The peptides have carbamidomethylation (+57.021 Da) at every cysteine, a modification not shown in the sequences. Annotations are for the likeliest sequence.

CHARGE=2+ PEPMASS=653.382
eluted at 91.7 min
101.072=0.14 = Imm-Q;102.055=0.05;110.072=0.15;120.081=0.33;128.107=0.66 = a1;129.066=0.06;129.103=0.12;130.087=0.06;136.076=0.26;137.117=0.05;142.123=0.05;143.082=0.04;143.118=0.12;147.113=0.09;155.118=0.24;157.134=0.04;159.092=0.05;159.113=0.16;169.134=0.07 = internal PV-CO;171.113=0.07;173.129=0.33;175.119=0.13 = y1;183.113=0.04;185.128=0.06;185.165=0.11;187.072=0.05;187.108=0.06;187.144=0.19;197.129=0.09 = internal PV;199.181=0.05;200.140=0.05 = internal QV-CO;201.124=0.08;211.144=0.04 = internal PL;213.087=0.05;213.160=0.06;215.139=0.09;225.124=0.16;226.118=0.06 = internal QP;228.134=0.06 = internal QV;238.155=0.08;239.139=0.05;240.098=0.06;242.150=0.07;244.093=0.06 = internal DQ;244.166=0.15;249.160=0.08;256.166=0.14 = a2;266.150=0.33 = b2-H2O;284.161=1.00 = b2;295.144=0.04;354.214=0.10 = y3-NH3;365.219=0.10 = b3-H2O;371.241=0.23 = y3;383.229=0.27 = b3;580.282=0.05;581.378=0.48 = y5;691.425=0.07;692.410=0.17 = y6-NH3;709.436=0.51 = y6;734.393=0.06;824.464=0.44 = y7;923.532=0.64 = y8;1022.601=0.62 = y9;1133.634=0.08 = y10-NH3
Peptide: [Acetyl]-LQVVDQPLPVR
Conf.: 99%
Could also be: none
Molecular formula: C59H100N16O17 | Monoisotopic mass: 1304.7452 Da | Bonds covered: 7 of 10 | Protein match: Fatty acid synthase (FASN, P49327) | Location: 374-384 | Measured neutral mass: 1304.749 Da

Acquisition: Sample origin: Homo sapiens. Conditions of this sample: strain: SH-SY5Y; material: cells; genotype: tetracycline-inducible TrkA expression, induced; treatment: NGF, unstimulated control (SILAC mix); method: Q Exactive, triple SILAC labelling; extract: whole proteome, fractionated; silac time points: 0, 24, 48 h; fraction: F1. The sample was digested using trypsin. Fragmentation was carried out by HCD.